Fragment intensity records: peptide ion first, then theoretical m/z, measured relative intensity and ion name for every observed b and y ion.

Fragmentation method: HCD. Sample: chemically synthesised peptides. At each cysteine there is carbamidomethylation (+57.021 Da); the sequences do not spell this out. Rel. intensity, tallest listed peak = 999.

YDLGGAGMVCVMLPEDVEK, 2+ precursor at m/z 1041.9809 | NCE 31
1691.780=20 <y16>
1634.759=20 <y15>
1577.737=20 <y14>
1506.700=90 <y13>
1449.679=40 <y12>
1318.638=140 <y11>
1219.570=220 <y10>
1059.539=80 <y9>
1024.423=10 <b10>
960.471=180 <y8>
864.392=40 <b9>
846.394=30 <y16²⁺>
829.430=200 <y7>
765.324=50 <b8>
716.346=999 <y6>
634.283=40 <b7>
619.293=30 <y5>
577.262=40 <b6>
506.225=20 <b5>
490.251=100 <y4>
449.203=10 <b4>
375.224=60 <y3>
279.098=140 <b2>
276.155=50 <y2>
147.113=30 <y1>

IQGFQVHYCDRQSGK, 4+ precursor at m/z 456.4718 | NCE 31
1013.447=237 <y8>
850.384=162 <y7>
791.365=112 <y13²⁺>
762.854=87 <y12²⁺>
689.320=237 <y11²⁺>
625.291=512 <y10²⁺>
575.757=999 <y9²⁺>
575.326=87 <y5>
559.591=162 <b14³⁺>
527.912=300 <y13³⁺>
508.905=125 <y12³⁺>
507.227=312 <y8²⁺>
459.882=37 <y11³⁺>
425.695=62 <y7²⁺>
384.173=37 <y9³⁺>
291.166=37 <y3>
288.167=50 <y5²⁺>
242.150=125 <b2>
204.134=37 <y2>
147.113=100 <y1>

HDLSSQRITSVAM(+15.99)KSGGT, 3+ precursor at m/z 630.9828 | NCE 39
1295.670=40 <b12>
1224.633=20 <b11>
1223.641=10 <y12>
1125.565=20 <b10>
824.401=10 <b7>
721.856=20 <b13²⁺>
676.354=20 <y13²⁺>
668.300=20 <b6>
667.308=20 <y7>
648.339=230 <b12²⁺>
612.820=160 <b11²⁺>
612.324=20 <y12²⁺>
596.271=20 <y6>
563.286=250 <b10²⁺>
519.770=80 <b9²⁺>
469.246=30 <b8²⁺>
453.209=40 <b4>
449.235=130 <y5>
412.704=90 <b7²⁺>
366.177=90 <b3>
321.140=20 <y4>
253.093=999 <b2>
177.087=80 <y2>
120.066=80 <y1>

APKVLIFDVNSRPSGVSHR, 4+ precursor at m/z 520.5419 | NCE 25
983.592=10 <b9>
884.524=190 <b8>
842.450=10 <y15²⁺>
840.975=10 <b16²⁺>
791.441=30 <b15²⁺>
785.908=30 <y14²⁺>
769.497=50 <b7>
739.385=30 <y7>
729.366=420 <y13²⁺>
670.041=50 <y18³⁺>
655.832=749 <y12²⁺>
622.429=370 <b6>
598.318=529 <y11²⁺>
548.784=999 <y10²⁺>
524.274=30 <y14³⁺>
509.345=210 <b5>
491.762=170 <y9²⁺>
486.580=170 <y13³⁺>
448.246=30 <y8²⁺>
442.766=150 <b8²⁺>
399.210=110 <y3>
396.261=20 <b4>
385.252=30 <b7²⁺>
370.196=10 <y7²⁺>
366.192=10 <y10³⁺>
311.718=30 <b6²⁺>
297.192=20 <b3>
200.109=10 <y3²⁺>
175.119=40 <y1>
169.097=20 <b2>

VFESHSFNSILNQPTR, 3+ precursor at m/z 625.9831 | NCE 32
1276.664=50 <y11>
1261.621=20 <b11>
1189.632=20 <y10>
1148.537=70 <b10>
1042.564=40 <y9>
1035.453=310 <b9>
948.421=100 <b8>
928.521=80 <y8>
888.937=60 <y15²⁺>
841.489=80 <y7>
834.378=50 <b7>
815.403=40 <y14²⁺>
752.365=20 <b13²⁺>
750.881=30 <y13²⁺>
728.405=999 <y6>
707.365=40 <y12²⁺>
687.310=80 <b6>
615.321=819 <y5>
600.278=70 <b5>
518.230=110 <b9²⁺>
501.278=220 <y4>
474.714=30 <b8²⁺>
376.187=20 <b3>
373.219=559 <y3>
364.706=20 <y6²⁺>
308.164=20 <y5²⁺>
276.167=30 <y2>
247.144=110 <b2>
187.113=30 <y3²⁺>
175.119=140 <y1>

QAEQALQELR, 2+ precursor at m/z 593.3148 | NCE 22
986.527=333 <y8>
857.484=266 <y7>
729.425=666 <y6>
658.388=799 <y5>
641.325=67 <b6>
545.304=999 <y4>
528.241=67 <b5>
493.767=133 <y8²⁺>
457.204=67 <b4>
429.246=200 <y7²⁺>
417.246=533 <y3>
329.146=333 <b3>
288.203=333 <y2>
200.103=333 <b2>
175.119=333 <y1>

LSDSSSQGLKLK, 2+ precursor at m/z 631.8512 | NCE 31
1149.611=509 <y11>
1116.589=170 <b11>
1062.579=659 <y10>
1003.505=170 <b10>
947.552=500 <y9>
875.411=100 <b9>
860.520=410 <y8>
773.488=490 <y7>
762.326=70 <b8>
705.305=40 <b7>
686.456=150 <y6>
575.309=999 <y11²⁺>
558.397=330 <y5>
531.793=509 <y10²⁺>
501.376=50 <y4>
474.280=450 <y9²⁺>
403.182=110 <b4>
388.292=280 <y3>
316.150=120 <b3>
260.197=370 <y2>
201.123=430 <b2>
147.113=509 <y1>

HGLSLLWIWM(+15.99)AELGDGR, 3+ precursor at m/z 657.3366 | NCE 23
1253.650=60 <b10>
1163.551=100 <y10>
1106.615=140 <b9>
1050.467=699 <y9>
920.535=999 <b8>
864.388=619 <y8>
807.451=959 <b7>
783.911=20 <b13²⁺>
727.368=190 <b12²⁺>
717.353=939 <y7>
675.319=120 <y11²⁺>
662.847=180 <b11²⁺>
646.315=470 <y6>
627.329=440 <b10²⁺>
621.372=609 <b6>
582.279=180 <y10²⁺>
553.811=360 <b9²⁺>
525.737=859 <y9²⁺>
517.273=380 <y5>
508.288=70 <b5>
460.771=320 <b8²⁺>
432.698=180 <y8²⁺>
404.229=140 <b7²⁺>
404.189=519 <y4>
359.180=20 <y7²⁺>
347.167=90 <y3>
232.140=190 <y2>
175.119=40 <y1>

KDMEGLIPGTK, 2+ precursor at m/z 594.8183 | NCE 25
1060.534=380 <y10>
1042.524=60 <b10>
945.507=190 <y9>
941.476=20 <b9>
884.455=20 <b8>
814.467=110 <y8>
787.402=519 <b7>
685.424=210 <y7>
674.318=100 <b6>
628.403=20 <y6>
515.319=90 <y5>
504.212=90 <b4>
402.235=999 <y4>
375.170=60 <b3>
305.182=40 <y3>
248.160=50 <y2>
244.129=120 <b2>
147.113=80 <y1>

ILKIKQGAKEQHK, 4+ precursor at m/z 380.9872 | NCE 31
1053.580=20 <y9>
925.485=100 <y8>
797.426=160 <y7>
740.405=40 <y6>
669.368=90 <y5>
647.883=330 <y11²⁺>
583.836=999 <y10²⁺>
541.273=130 <y4>
527.294=420 <y9²⁺>
469.953=809 <y12³⁺>
468.354=30 <b4>
463.246=170 <y8²⁺>
432.258=450 <y11³⁺>
412.230=30 <y3>
399.217=120 <y7²⁺>
389.560=40 <y10³⁺>
370.706=20 <y6²⁺>
355.270=90 <b3>
335.188=40 <y5²⁺>
284.172=100 <y2>
227.175=50 <b2>
147.113=260 <y1>

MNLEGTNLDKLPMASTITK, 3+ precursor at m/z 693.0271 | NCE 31
1589.857=10 <y15>
1431.788=20 <y13>
1317.745=40 <y12>
1229.620=50 <b11>
1204.661=130 <y11>
1116.535=30 <b10>
1089.634=60 <y10>
988.440=30 <b9>
973.517=250 <y18²⁺>
961.539=200 <y9>
916.495=420 <y17²⁺>
859.953=370 <y16²⁺>
848.455=999 <y8>
795.432=430 <y15²⁺>
766.921=60 <y14²⁺>
751.402=120 <y7>
716.397=50 <y13²⁺>
659.376=10 <y12²⁺>
620.361=180 <y6>
602.834=20 <y11²⁺>
549.324=100 <y5>
545.320=20 <y10²⁺>
488.217=80 <b4>
481.273=10 <y9²⁺>
462.292=40 <y4>
424.731=240 <y8²⁺>
361.245=50 <y3>
359.175=160 <b3>
248.160=270 <y2>
246.091=769 <b2>
147.113=120 <y1>

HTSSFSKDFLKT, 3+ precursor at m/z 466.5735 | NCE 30
1150.553=70 <b10>
1037.469=53 <b9>
890.400=105 <b8>
838.467=88 <y7>
775.373=88 <b7>
751.435=88 <y6>
647.278=228 <b6>
639.828=175 <b11²⁺>
630.827=228 <y11²⁺>
623.340=263 <y5>
580.303=105 <y10²⁺>
575.780=263 <b10²⁺>
560.246=210 <b5>
519.238=421 <b9²⁺>
508.313=105 <y4>
445.704=508 <b8²⁺>
419.737=53 <y7²⁺>
413.178=280 <b4>
361.245=70 <y3>
326.146=53 <b3>
248.160=386 <y2>
239.114=561 <b2>
120.066=999 <y1>

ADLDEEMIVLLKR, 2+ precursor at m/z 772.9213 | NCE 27
1358.771=70 <y11>
1245.687=460 <y10>
1242.629=30 <b11>
1130.660=420 <y9>
1129.545=70 <b10>
1016.461=130 <b9>
1001.618=629 <y8>
917.392=160 <b8>
872.575=749 <y7>
804.308=270 <b7>
741.535=639 <y6>
737.403=230 <y12²⁺>
679.889=999 <y11²⁺>
673.268=250 <b6>
628.450=729 <y5>
623.347=410 <y10²⁺>
565.834=290 <y9²⁺>
544.225=160 <b5>
529.382=470 <y4>
501.312=20 <y8²⁺>
436.791=20 <y7²⁺>
416.298=340 <y3>
415.182=260 <b4>
303.214=250 <y2>
300.155=140 <b3>
187.071=160 <b2>
175.119=270 <y1>